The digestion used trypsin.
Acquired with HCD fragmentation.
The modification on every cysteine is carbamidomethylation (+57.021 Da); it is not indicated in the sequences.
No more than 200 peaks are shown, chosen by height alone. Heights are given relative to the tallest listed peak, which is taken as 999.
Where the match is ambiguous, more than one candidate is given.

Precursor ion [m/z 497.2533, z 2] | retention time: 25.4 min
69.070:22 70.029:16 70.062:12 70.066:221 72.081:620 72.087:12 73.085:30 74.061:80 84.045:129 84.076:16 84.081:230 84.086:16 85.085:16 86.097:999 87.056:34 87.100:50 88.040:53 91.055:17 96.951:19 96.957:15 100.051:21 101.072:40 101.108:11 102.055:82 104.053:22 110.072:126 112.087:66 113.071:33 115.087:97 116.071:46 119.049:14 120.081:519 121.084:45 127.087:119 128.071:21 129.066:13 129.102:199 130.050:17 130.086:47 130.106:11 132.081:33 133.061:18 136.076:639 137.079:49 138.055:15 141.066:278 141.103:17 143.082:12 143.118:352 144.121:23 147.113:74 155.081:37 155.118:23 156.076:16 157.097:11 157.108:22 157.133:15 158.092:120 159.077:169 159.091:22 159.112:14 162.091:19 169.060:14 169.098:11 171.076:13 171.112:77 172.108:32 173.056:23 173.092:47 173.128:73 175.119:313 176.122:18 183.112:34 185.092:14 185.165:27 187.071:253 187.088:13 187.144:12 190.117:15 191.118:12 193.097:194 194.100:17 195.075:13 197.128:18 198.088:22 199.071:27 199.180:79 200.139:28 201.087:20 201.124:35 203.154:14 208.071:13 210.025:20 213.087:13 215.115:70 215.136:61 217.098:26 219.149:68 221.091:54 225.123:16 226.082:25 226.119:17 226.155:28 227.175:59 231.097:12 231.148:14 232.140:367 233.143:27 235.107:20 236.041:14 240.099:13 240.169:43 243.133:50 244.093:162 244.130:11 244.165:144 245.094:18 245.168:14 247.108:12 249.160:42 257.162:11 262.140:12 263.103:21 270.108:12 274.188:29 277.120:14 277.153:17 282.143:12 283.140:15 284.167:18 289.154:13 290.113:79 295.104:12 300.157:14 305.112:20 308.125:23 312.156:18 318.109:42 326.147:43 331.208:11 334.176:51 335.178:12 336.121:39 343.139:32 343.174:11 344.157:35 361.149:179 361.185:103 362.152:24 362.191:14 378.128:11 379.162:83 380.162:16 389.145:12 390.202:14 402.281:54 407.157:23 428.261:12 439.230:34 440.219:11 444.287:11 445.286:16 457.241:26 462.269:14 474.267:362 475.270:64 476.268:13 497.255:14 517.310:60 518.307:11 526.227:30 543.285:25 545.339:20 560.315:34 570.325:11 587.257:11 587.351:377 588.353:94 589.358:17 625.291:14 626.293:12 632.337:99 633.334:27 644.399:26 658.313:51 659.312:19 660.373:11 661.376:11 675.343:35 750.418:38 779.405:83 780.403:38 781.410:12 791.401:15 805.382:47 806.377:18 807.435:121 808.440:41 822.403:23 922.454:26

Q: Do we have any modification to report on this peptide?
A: No reportable modification.

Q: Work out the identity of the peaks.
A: {"175.119": "y1 +R", "232.140": "y2 +G", "361.185": "y3 +E", "474.267": "y4 +L", "587.351": "y5 +I", "750.418": "y6 +Y", "807.435": "y7 +G", "922.454": "y8 +D", "187.071": "b2 +AD", "244.093": "b3 +G", "407.157": "b4 +Y", "157.108": "y1-H2O", "158.092": "y1-NH3", "215.115": "y2-NH3", "343.174": "y3-H2O", "344.157": "y3-NH3", "457.241": "y4-NH3", "570.325": "y5-NH3", "169.060": "b2-H2O", "226.082": "b3-H2O", "389.145": "b4-H2O", "159.077": "a2", "379.162": "a4", "497.255": "precursor²⁺", "173.056": "internal DG", "193.097": "internal GY-CO", "199.180": "internal IL-CO", "221.091": "internal GY", "225.123": "internal LE-H2O", "227.175": "internal IL", "243.133": "internal LE", "249.160": "internal YI-CO", "277.153": "internal YI", "282.143": "internal LEG-H2O", "300.157": "internal LEG", "334.176": "internal GYI", "336.121": "internal DGY", "84.045": "E-H2O immonium", "86.097": "L/I immonium", "88.040": "D immonium", "102.055": "E immonium", "112.087": "R-NH3 immonium", "136.076": "Y immonium", "87.100": "L/I immonium 13C", "137.079": "Y immonium 13C", "176.122": "y1 13C", "194.100": "internal GY-CO 13C", "233.143": "y2 13C", "245.094": "b3 13C", "335.178": "internal GYI 13C", "362.191": "y3 13C", "380.162": "a4 13C", "475.270": "y4 13C", "588.353": "y5 13C", "589.358": "y5 13C2", "808.440": "y7 13C"}

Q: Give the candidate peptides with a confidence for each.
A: ADGYILEGR - 99%

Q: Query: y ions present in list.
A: y1, y2, y3, y4, y5, y6, y7 and y8.

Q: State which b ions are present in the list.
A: b2, b3 and b4.